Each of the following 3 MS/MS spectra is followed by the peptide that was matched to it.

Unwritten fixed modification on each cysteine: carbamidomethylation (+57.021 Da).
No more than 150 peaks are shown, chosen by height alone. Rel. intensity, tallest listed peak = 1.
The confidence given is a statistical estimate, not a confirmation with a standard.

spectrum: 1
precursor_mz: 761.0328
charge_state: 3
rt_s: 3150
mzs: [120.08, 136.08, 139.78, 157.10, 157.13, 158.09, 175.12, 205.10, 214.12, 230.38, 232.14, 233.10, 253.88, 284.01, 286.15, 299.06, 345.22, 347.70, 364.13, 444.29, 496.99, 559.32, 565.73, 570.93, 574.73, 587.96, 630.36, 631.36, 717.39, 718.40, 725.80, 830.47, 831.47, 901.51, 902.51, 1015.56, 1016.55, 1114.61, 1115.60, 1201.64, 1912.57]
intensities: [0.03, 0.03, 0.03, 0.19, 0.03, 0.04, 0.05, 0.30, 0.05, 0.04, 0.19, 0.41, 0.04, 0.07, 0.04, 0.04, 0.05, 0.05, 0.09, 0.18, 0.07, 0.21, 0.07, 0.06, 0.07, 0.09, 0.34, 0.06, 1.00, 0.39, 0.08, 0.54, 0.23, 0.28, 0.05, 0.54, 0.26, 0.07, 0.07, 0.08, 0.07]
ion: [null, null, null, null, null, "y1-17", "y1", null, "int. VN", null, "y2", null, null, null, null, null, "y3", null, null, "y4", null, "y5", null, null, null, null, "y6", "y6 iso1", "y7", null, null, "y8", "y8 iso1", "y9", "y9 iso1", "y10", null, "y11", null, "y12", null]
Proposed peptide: (+43.01)-MMACGGSIQTSVNALSADVLGR [high, 99%]
Molecular formula: C91H157N29O33S3 | Calculated monoisotopic mass: 2280.0661 Da

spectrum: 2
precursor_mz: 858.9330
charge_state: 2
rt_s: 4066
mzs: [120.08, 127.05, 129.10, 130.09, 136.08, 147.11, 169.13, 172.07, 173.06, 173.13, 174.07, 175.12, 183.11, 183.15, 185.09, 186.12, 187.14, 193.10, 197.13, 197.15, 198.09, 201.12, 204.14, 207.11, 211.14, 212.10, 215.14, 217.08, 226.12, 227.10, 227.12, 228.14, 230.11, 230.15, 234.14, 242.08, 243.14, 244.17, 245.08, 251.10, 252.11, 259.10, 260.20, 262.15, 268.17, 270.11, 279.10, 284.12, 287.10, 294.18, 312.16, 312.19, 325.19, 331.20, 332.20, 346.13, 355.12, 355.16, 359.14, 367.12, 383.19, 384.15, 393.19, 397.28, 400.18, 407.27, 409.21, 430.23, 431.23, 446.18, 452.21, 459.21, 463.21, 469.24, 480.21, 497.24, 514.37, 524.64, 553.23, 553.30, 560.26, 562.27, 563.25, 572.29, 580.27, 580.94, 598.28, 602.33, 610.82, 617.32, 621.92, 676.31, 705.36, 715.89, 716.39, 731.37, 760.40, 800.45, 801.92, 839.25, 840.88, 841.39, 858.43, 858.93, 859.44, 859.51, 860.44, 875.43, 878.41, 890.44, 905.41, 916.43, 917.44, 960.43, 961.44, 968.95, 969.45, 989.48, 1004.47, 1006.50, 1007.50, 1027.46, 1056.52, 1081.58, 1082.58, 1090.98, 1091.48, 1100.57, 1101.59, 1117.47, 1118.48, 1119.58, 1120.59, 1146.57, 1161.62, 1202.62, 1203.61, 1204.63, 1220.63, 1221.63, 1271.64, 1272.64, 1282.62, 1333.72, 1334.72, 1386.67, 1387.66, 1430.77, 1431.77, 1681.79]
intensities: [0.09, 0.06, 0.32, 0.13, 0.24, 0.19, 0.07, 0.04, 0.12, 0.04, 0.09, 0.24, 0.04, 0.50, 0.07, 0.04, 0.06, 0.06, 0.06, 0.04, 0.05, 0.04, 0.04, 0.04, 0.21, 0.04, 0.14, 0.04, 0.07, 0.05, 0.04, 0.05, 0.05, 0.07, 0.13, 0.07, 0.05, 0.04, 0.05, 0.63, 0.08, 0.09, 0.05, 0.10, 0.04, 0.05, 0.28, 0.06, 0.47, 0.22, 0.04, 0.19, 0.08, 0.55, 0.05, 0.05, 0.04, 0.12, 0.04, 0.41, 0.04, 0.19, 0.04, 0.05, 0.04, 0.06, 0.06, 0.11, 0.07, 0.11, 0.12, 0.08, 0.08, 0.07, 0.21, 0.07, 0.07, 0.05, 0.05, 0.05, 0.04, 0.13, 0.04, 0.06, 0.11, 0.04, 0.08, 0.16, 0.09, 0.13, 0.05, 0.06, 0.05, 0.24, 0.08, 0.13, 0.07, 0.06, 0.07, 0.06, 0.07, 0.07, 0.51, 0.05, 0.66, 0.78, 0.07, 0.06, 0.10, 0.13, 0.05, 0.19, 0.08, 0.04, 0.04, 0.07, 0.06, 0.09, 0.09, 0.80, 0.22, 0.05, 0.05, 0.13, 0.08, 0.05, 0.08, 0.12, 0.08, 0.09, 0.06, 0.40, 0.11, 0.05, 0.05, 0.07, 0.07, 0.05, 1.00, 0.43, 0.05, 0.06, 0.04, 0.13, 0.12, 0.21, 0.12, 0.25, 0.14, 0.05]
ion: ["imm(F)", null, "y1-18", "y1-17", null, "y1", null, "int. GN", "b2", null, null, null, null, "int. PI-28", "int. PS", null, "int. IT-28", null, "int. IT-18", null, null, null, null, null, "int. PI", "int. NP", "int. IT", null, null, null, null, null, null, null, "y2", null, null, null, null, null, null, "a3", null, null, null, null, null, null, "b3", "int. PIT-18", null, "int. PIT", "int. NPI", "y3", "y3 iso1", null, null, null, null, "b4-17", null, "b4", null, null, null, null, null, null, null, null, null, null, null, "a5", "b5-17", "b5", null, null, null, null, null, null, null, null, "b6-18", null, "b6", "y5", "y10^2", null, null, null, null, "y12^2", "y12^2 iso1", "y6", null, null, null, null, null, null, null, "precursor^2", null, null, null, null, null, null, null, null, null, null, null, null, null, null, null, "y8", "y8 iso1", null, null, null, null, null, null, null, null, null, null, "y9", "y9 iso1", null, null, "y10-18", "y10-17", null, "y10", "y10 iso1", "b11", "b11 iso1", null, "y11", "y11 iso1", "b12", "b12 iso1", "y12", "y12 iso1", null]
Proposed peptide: N(+0.98)GNPITIFQERDPSK [fairly high, 95%] or NGN(+0.98)PITIFQERDPSK [very low, 5%]
The fragments leave the site open.
Molecular formula: C74H117N21O26 | Calculated monoisotopic mass: 1715.8479 Da

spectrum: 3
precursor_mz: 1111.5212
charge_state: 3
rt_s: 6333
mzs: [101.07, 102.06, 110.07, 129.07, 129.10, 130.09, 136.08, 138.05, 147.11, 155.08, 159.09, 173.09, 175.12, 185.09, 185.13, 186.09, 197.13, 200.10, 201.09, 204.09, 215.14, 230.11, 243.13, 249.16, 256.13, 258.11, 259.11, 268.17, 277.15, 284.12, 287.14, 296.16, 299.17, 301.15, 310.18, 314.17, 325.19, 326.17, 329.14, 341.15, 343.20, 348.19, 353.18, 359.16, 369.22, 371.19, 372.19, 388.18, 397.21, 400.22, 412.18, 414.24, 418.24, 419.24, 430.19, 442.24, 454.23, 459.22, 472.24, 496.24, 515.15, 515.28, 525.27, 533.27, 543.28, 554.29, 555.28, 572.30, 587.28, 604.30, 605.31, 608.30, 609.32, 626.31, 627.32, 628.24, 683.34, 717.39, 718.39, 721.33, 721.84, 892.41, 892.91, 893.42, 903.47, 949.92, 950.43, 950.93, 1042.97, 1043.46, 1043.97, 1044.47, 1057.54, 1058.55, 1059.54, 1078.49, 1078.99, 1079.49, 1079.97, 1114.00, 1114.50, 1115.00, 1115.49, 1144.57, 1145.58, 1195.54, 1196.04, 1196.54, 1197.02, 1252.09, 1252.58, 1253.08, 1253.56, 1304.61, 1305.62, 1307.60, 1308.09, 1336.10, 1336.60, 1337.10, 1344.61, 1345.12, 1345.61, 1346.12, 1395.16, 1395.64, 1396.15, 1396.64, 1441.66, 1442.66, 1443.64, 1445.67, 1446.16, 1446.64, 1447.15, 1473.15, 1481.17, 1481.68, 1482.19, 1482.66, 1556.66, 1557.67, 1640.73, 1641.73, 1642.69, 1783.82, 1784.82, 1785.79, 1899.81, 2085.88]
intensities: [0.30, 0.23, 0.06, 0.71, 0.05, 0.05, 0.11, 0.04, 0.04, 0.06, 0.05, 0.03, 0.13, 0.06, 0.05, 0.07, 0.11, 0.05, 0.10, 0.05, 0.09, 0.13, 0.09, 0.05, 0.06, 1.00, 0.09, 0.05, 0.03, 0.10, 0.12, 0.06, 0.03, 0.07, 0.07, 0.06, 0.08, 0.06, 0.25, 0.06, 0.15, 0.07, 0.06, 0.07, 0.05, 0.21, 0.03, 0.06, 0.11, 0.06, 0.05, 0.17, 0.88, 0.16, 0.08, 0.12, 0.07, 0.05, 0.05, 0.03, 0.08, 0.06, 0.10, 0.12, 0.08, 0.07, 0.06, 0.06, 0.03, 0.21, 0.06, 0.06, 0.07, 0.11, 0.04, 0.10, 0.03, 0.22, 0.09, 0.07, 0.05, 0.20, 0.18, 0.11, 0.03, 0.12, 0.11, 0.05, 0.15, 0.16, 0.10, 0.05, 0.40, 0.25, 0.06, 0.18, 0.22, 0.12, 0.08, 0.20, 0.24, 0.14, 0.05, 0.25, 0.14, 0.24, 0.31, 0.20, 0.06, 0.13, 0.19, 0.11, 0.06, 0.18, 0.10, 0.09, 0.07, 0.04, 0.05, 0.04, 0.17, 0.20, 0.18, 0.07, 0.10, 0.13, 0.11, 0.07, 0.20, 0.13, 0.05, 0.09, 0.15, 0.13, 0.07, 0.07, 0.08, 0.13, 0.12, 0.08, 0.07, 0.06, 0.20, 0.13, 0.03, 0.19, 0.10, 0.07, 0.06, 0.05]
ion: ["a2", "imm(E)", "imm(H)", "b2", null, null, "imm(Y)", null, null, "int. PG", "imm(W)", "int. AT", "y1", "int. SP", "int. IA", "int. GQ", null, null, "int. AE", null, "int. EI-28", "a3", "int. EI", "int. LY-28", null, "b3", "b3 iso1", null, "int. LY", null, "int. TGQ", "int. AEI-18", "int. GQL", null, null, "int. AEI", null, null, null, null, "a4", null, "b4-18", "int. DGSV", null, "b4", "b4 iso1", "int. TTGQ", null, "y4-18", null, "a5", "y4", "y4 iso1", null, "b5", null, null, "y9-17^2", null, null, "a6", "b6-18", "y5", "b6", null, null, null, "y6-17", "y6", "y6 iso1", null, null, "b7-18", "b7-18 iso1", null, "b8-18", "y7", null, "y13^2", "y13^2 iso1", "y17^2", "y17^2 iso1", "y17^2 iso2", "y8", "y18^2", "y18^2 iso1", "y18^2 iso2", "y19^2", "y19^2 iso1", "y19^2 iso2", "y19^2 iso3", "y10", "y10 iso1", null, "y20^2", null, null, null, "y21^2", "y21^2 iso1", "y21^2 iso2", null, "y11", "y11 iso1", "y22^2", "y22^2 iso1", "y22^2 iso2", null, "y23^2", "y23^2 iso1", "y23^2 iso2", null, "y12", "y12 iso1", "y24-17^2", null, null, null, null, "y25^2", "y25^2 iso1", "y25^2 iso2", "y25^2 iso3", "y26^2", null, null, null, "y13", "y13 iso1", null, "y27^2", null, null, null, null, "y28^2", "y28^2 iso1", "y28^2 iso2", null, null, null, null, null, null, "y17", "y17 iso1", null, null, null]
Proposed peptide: GAEIATTGQLYAAWDGGLDHCSPGWLADGSVR via the M+1 peak [fairly high, 90%]
Molecular formula: C145H215N41O48S | Calculated monoisotopic mass: 3330.5364 Da

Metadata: The biological source of the sample is Homo sapiens. The method of fragmentation was HCD.